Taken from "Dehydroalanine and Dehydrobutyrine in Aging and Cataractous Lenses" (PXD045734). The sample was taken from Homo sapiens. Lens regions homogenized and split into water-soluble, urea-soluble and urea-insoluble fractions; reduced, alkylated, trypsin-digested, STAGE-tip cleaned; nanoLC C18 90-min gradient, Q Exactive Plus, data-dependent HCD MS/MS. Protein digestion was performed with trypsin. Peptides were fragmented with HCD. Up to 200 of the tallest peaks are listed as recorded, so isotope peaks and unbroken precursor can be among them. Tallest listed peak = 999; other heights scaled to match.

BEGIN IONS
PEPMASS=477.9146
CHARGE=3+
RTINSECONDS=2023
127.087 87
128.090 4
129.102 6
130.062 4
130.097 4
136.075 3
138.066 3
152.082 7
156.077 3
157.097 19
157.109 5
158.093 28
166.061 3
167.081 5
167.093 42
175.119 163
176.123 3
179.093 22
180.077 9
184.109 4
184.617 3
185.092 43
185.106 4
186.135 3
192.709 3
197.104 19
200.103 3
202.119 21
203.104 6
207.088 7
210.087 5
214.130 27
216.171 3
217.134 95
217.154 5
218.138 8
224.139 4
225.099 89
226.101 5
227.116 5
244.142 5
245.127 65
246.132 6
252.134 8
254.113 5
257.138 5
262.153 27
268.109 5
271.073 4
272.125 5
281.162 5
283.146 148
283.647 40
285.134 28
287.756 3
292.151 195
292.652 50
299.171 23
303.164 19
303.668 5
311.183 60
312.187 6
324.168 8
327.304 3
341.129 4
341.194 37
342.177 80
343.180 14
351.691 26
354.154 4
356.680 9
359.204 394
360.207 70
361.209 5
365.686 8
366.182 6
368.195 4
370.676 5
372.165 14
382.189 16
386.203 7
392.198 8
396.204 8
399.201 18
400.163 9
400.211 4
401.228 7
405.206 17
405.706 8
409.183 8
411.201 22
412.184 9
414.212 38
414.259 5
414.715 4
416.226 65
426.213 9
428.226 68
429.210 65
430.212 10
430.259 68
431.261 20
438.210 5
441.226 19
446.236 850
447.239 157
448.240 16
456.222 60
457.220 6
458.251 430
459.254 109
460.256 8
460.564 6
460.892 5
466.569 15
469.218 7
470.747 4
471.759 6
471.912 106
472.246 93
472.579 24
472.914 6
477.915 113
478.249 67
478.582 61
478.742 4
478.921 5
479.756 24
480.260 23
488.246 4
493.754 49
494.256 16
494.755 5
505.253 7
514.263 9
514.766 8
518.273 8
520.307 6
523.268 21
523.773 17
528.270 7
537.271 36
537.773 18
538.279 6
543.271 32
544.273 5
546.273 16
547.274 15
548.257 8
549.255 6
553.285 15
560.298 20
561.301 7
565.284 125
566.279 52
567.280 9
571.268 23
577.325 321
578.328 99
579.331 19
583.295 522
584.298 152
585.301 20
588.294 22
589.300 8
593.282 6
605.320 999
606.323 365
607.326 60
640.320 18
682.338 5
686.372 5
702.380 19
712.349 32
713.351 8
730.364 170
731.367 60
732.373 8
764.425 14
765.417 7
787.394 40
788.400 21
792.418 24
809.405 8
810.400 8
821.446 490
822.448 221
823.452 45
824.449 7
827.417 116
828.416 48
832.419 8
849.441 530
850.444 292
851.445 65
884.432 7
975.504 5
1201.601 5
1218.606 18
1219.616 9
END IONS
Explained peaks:
ion	m/z
y1 +R	175.12
y2 +S	262.15
y3 +P	359.20
y4 +S	446.24
y5 +H	583.30
y5++	292.15
y6 +F	730.36
y6++	365.69
y7 +P	827.42
y7++	414.21
y10 +PFF	1218.61
b1 +[Carbamidomethyl]-R	214.13
b2 +P	311.18
b3 +F	458.25
b4 +F	605.32
b4++	303.16
b5++ +P	351.69
b6 +F	849.44
b7++ +H	493.75
b8++ +S	537.27
y1-H2O	157.11
y1-NH3	158.09
y2-H2O	244.14
y2-NH3	245.13
y3-H2O	341.19
y3-NH3	342.18
y4-H2O	428.23
y4-NH3	429.21
y5-H2O	565.28
y5-H2O++	283.15
y6-H2O	712.35
y6-H2O++	356.68
y7-H2O	809.41
y7-H2O++	405.21
b3-NH3	441.23
b4-NH3	588.29
b6-NH3	832.42
b8-H2O++	528.27
a1	186.14
a3	430.26
a4	577.33
a6	821.45
p-H2O+++	471.91
p+++	477.92
int SP-CO	157.10
int SP-H2O	167.08
int SP	185.09
int HS-CO	197.10
int HS-H2O	207.09
int HS	225.10
int SPS-H2O	254.11
int FH-CO	257.14
int SPS	272.13
int FH	285.13
int FHS-H2O	354.15
int FHS	372.17
int PFH	382.19
int PFF	392.20
int HSPS	409.18
int PFHS	469.22
y1 isotope	176.12
int HS isotope	226.10
y2-NH3 isotope	246.13
y5-H2O++ isotope	283.65
y5++ isotope	292.65
b4++ isotope	303.67
b2 isotope	312.19
y3-NH3 isotope	343.18
y3 isotope	360.21
y3 2nd isotope	361.21
y7-H2O++ isotope	405.71
y7++ isotope	414.72
y4-NH3 isotope	430.21
a3 isotope	431.26
y4 isotope	447.24
y4 2nd isotope	448.24
b3 isotope	459.25
b3 2nd isotope	460.26
p-H2O+++ isotope	472.25
p-H2O+++ 2nd isotope	472.58
p-H2O+++ 3rd isotope	472.91
p+++ isotope	478.25
p+++ 2nd isotope	478.58
p+++ 3rd isotope	478.92
b7++ isotope	494.26
b7++ 2nd isotope	494.76
b8++ isotope	537.77
b8++ 2nd isotope	538.28
a4 isotope	578.33
a4 2nd isotope	579.33
y5 isotope	584.30
y5 2nd isotope	585.30
b4-NH3 isotope	589.30
b4 isotope	606.32
b4 2nd isotope	607.33
y6-H2O isotope	713.35
y6 isotope	731.37
y6 2nd isotope	732.37
a6 isotope	822.45
a6 2nd isotope	823.45
a6 3rd isotope	824.45
y7 isotope	828.42
b6 isotope	850.44
b6 2nd isotope	851.45
y10 isotope	1219.62
Peptide: [Carbamidomethyl]-RPFFPFHSPSR
P(correct): 90%
Runners-up: nothing close
Modified residues: carbamidomethylation on the N-terminus | Formula: C68H94N20O15 | Matched intensity: 88% | Backbone bonds with an ion: 10 of 10 | From protein: Alpha-crystallin B chain (CRYAB, P02511) | Residues: 12-22 | Taxon: Homo sapiens | Observed mass: 1430.722 Da | Order taken from the database: none